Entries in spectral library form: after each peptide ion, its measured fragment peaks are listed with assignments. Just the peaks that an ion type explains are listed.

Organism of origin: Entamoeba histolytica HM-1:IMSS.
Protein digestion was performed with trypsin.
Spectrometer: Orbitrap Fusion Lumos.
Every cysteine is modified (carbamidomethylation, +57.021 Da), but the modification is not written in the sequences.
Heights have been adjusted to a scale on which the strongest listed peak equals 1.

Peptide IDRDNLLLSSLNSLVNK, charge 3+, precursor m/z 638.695
199.180 (0.062) [int LL-CO]
201.124 (0.120) [a2]
227.175 (0.033) [int LL]
228.134 (0.046) [int NL]
244.130 (0.053) [y2-NH3]
261.155 (0.184) [y2]
307.648 (0.036) [b5++]
315.167 (0.129) [int SLN]
355.187 (0.034) [b6-H2O++]
360.225 (0.147) [y3]
364.191 (0.089) [b6++]
412.221 (0.029) [b7-NH3++]
473.309 (0.044) [y4]
512.276 (0.154) [b9-NH3++]
560.341 (0.113) [y5]
614.288 (0.265) [b5]
657.355 (0.041) [y6-NH3]
674.381 (0.283) [y6]
699.379 (0.175) [a6]
727.372 (1.000) [b6]
787.467 (0.170) [y7]
812.465 (0.177) [a7]
840.458 (0.783) [b7]
874.499 (0.242) [y8]
925.549 (0.053) [a8]
943.519 (0.036) [y9-H2O]
953.542 (0.173) [b8]
961.529 (0.415) [y9]
1023.544 (0.514) [b9-NH3]
1057.592 (0.040) [y10-NH3]
1074.613 (0.238) [y10]
1109.591 (0.102) [b10-H2O]
1127.604 (0.090) [b10]
Match probability: 0.99

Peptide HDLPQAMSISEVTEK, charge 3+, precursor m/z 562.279
173.128 (0.344) [int SI-CO]
183.113 (0.260) [int SI-H2O]
191.085 (0.048) [int MS-CO]
201.069 (0.074) [int MS-H2O]
201.124 (0.171) [int SI]
217.082 (0.166) [int SE]
219.080 (0.084) [int MS]
226.119 (0.146) [int PQ]
231.098 (0.054) [int TE]
232.119 (0.063) [b4++]
253.093 (0.281) [b2]
258.145 (0.101) [y2-H2O]
276.156 (0.068) [y2]
296.148 (0.483) [b5++]
297.155 (0.086) [int PQA]
316.149 (0.082) [int SEV]
331.666 (0.265) [b6++]
348.167 (0.209) [b3-H2O]
366.177 (0.739) [b3]
377.203 (0.363) [y3]
410.241 (0.061) [int LPQA]
417.198 (0.118) [int SISE]
431.699 (0.057) [b8-H2O++]
463.231 (0.154) [b4]
476.271 (0.233) [y4]
591.288 (0.770) [b5]
605.313 (0.147) [y5]
634.331 (0.177) [a6]
645.296 (0.076) [b6-NH3]
662.325 (0.991) [b6]
674.336 (0.056) [y6-H2O]
692.345 (1.000) [y6]
793.365 (0.090) [b7]
805.430 (0.330) [y7]
862.387 (0.211) [b8-H2O]
874.446 (0.074) [y8-H2O]
880.399 (0.120) [b8]
892.462 (0.845) [y8]
1023.499 (0.172) [y9]
1094.539 (0.090) [y10]
Match probability: 0.99

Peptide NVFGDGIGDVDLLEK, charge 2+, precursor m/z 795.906
171.113 (0.030) [int GI]
177.102 (0.024) [int FG-CO]
186.124 (1.000) [a2]
199.181 (0.028) [int LL-CO]
201.123 (0.050) [int DL-CO]
205.097 (0.040) [int FG]
214.119 (0.363) [b2]
215.139 (0.029) [int LE-CO]
219.149 (0.027) [int VF-CO]
227.176 (0.024) [int LL]
229.118 (0.030) [int DL]
243.134 (0.040) [int LE]
247.144 (0.025) [int VF]
258.145 (0.042) [y2-H2O]
276.156 (0.067) [y2]
286.140 (0.021) [int DGI]
320.125 (0.056) [int FGD]
342.202 (0.030) [int DLL]
343.160 (0.025) [int GDGI]
361.187 (0.100) [b3]
377.146 (0.064) [int FGDG]
387.152 (0.026) [int GDVD]
389.241 (0.088) [y3]
502.325 (0.085) [y4]
590.257 (0.022) [b6]
617.349 (0.078) [y5]
716.419 (0.095) [y6]
742.355 (0.037) [b8-H2O]
831.446 (0.051) [y7]
858.360 (0.024) [b9-NH3]
888.467 (0.433) [y8]
1001.547 (0.056) [y9]
1058.572 (0.214) [y10]
1173.600 (0.075) [y11]
1230.622 (0.293) [y12]
1359.676 (0.029) [y13-H2O]
1377.690 (0.246) [y13]
Match probability: 0.99

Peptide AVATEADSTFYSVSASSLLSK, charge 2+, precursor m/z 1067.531
155.081 (0.172) [int AT-H2O]
171.113 (0.761) [b2]
173.092 (0.302) [int AT]
201.087 (0.081) [int EA]
201.124 (0.050) [int SL]
203.103 (0.073) [int TE-CO]
213.087 (0.076) [int TE-H2O]
216.134 (0.054) [y2-H2O]
231.098 (0.271) [int TE]
234.145 (0.412) [y2]
242.150 (0.466) [b3]
254.150 (0.116) [int VAT-H2O]
272.161 (0.048) [int VAT]
284.124 (0.312) [int ATE-H2O]
298.104 (0.065) [int EAD-H2O]
302.134 (0.308) [int ATE]
315.203 (0.046) [a4]
316.113 (0.083) [int EAD]
325.187 (0.310) [b4-H2O]
343.198 (0.297) [b4]
347.229 (0.335) [y3]
373.172 (0.260) [int ATEA]
417.162 (0.210) [int TEAD]
444.246 (0.057) [a5]
454.230 (0.318) [b5-H2O]
460.314 (0.166) [y4]
472.241 (0.193) [b5]
525.268 (0.151) [b6-H2O]
543.278 (0.087) [b6]
547.345 (0.267) [y5]
634.377 (0.455) [y6]
640.292 (0.073) [b7-H2O]
658.310 (0.150) [b7]
705.413 (0.312) [y7]
727.324 (0.058) [b8-H2O]
745.335 (0.049) [b8]
792.445 (1.000) [y8]
828.369 (0.111) [b9-H2O]
846.385 (0.061) [b9]
891.515 (0.360) [y9]
975.442 (0.099) [b10-H2O]
978.546 (0.966) [y10]
1123.599 (0.062) [y11-H2O]
1141.609 (0.967) [y11]
1288.679 (0.683) [y12]
1371.710 (0.051) [y13-H2O]
1389.727 (0.446) [y13]
1476.757 (0.486) [y14]
1573.774 (0.070) [y15-H2O]
1574.770 (0.074) [y15-NH3]
1591.784 (0.567) [y15]
1644.816 (0.058) [y16-H2O]
1645.810 (0.076) [y16-NH3]
1662.822 (0.527) [y16]
1773.852 (0.050) [y17-H2O]
1774.857 (0.060) [y17-H2O iso1]
1791.861 (0.201) [y17]
1892.914 (0.090) [y18]
1963.942 (0.054) [y19]
Match probability: 0.99